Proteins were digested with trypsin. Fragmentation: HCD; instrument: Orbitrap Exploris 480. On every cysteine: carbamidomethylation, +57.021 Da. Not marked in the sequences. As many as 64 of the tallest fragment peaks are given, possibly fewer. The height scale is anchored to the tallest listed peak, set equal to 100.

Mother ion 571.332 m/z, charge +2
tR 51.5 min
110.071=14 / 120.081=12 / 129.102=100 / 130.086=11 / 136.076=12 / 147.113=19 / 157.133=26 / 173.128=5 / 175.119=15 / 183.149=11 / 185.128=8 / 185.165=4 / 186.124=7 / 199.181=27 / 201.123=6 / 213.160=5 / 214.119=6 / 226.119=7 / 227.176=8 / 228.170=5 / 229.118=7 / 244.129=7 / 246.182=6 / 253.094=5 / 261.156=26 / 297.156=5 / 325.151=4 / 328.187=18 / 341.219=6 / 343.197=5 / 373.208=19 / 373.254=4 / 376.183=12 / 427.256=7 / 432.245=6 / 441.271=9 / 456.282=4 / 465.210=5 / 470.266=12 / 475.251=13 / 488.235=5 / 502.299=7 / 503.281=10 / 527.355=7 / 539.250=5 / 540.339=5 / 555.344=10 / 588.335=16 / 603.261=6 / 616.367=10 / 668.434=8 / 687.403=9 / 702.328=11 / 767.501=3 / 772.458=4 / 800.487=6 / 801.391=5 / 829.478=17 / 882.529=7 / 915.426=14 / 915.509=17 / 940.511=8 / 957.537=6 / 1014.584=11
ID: AIQGGVLAGEVK
P(correct): 99%
Modifications: none
Elemental formula: C50H88N14O16
Calculated mass: 1140.6503 Da
Matched intensity: 38%
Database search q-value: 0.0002
Neutral mass: 1140.649 Da
Peptide ends: one end was not made by the enzyme
Peak labels:
129.102: y1-H2O
130.086: y1-NH3
147.113: y1
157.133: a2
185.128: b2
214.119: internal-GGV
228.170: y2-H2O
246.182: y2
341.219: internal-GVLA
432.245: y4
470.266: y10-H2O^2+
503.281: y5
616.367: y6
772.458: y8
829.478: y9
940.511: y10-NH3
957.537: y10